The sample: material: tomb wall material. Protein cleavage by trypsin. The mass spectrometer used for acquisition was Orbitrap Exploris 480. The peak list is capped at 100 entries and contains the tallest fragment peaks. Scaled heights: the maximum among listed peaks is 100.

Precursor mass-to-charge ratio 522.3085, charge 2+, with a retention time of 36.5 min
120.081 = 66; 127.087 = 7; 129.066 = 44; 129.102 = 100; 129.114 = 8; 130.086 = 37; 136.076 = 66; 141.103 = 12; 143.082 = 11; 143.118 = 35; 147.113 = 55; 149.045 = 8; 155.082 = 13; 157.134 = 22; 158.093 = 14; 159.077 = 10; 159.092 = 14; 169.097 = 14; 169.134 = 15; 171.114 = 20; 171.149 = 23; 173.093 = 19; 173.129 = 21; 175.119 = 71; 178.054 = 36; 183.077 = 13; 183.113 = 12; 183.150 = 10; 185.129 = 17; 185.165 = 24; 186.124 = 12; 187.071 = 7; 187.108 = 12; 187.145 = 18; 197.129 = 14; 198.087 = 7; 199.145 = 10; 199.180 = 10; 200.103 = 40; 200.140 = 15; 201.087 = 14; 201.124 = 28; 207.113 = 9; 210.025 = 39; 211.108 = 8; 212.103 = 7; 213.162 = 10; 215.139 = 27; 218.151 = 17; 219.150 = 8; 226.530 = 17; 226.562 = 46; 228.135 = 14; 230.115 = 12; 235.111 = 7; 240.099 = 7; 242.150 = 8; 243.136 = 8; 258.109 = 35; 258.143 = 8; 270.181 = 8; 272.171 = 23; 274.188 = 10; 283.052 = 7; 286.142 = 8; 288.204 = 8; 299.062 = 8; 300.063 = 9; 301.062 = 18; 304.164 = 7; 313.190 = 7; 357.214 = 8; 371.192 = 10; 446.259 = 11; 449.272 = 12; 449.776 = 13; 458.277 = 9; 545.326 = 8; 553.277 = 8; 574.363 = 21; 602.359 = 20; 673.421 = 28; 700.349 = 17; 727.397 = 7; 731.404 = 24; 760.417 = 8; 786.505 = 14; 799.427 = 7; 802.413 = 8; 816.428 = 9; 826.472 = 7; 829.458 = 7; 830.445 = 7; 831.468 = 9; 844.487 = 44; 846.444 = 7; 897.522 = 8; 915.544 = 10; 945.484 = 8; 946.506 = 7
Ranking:
#1 GAELVKEVAK, 99%
Precursor mass error: +0.2 ppm; Matched intensity: 28%; Cleavages seen: 8 of 9; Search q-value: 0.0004
Assignments:
b2: 129.066
y1-H2O: 129.102
y1-NH3: 130.086
y1: 147.113
y2-H2O: 200.140
y2-NH3: 201.124
y2: 218.151
a3: 230.115
b3-H2O: 240.099
b3: 258.109
int(VKE): 357.214
b4: 371.192
y4: 446.259
y8-H2O^2: 449.272
y8-H2O^2 iso1: 449.776
y8^2: 458.277
y5: 574.363
y6: 673.421
b7: 727.397
y7: 786.505
b8: 826.472
y8: 915.544